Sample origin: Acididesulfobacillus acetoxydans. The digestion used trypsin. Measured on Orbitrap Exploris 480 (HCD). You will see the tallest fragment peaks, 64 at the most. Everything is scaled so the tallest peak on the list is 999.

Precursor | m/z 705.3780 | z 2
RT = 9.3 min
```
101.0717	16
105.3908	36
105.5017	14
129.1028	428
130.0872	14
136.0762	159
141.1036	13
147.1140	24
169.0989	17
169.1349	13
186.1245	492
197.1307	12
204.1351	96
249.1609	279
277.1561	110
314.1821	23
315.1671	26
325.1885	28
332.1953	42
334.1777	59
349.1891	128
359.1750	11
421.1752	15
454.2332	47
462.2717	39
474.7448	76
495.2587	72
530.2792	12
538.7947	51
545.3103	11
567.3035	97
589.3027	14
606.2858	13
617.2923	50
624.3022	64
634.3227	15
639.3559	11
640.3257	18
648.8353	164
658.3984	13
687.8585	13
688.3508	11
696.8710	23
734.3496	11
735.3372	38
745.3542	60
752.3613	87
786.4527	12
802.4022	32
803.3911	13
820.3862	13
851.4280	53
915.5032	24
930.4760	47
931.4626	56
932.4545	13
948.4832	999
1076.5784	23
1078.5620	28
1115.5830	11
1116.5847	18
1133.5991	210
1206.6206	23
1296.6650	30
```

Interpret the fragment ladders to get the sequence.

A precursor at m/z 705.3780 with charge 2+ means a neutral mass of 1408.741 Da.

y ladder, starting at 19.018 for water plus a proton, read from the C-terminus:
y1 147.1140: +128.0962 = K
y2 204.1351: +57.0211 = G
y3 332.1953: +128.0602 = Q
y4 495.2587: +163.0634 = Y
y5 624.3022: +129.0435 = E
y6 752.3613: +128.0591 = Q
y7 851.4280: +99.0667 = V
y8 948.4832: +97.0552 = P
y9 1076.5784: +128.0952 = K
y10 1133.5991: +57.0207 = G
y11 1296.6650: +163.0659 = Y
Difference between MH+ and the last y ion: 113.08 = L/I

b ions in order from the N-terminus, measured from a proton (1.007):
b2 277.1561: +276.1488 = possibly L/I + Y (order not shown)
b3 334.1777: +57.0216 = G
b4 462.2717: +128.0940 = K
b6 658.3984: +196.1267 = possibly P + V (order not shown)
b7 786.4527: +128.0543 = Q
b8 915.5032: +129.0505 = E
b9 1078.5620: +163.0588 = Y
b10 1206.6206: +128.0586 = Q
(MH+ - H2O) less the final b ion: 185.12 = possibly G + K (order not shown)

The matching peptide is IYGKPVQEYQGK; 1408.735 Da is its calculated mass. These steps cannot tell L from I.

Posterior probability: 99%
Annotated peaks:
ion	m/z
immonium Q	101.0717
y1-H2O	129.1028
y1-NH3	130.0872
immonium Y	136.0762
y1	147.1140
internal-PV-CO	169.1349
y2-H2O	186.1245
internal-PV	197.1307
y2	204.1351
a2	249.1609
b2	277.1561
y3-H2O	314.1821
y3-NH3	315.1671
internal-PVQ	325.1885
y3	332.1953
b3	334.1777
internal-YGK	349.1891
internal-QEY	421.1752
internal-PVQE	454.2332
b4	462.2717
y8^2+	474.7448
y4	495.2587
y9-NH3^2+	530.2792
y9^2+	538.7947
y10^2+	567.3035
y5-H2O	606.2858
internal-PVQEY	617.2923
y5	624.3022
y11-NH3^2+	640.3257
y11^2+	648.8353
b6	658.3984
precursor-NH3^2+	696.8710
y6-H2O	734.3496
y6-NH3	735.3372
internal-PVQEYQ	745.3542
y6	752.3613
b7	786.4527
y7	851.4280
b8	915.5032
y8-H2O	930.4760
y8-NH3	931.4626
y8	948.4832
y9	1076.5784
b9	1078.5620
y10-H2O	1115.5830
y10	1133.5991
b10	1206.6206
y11	1296.6650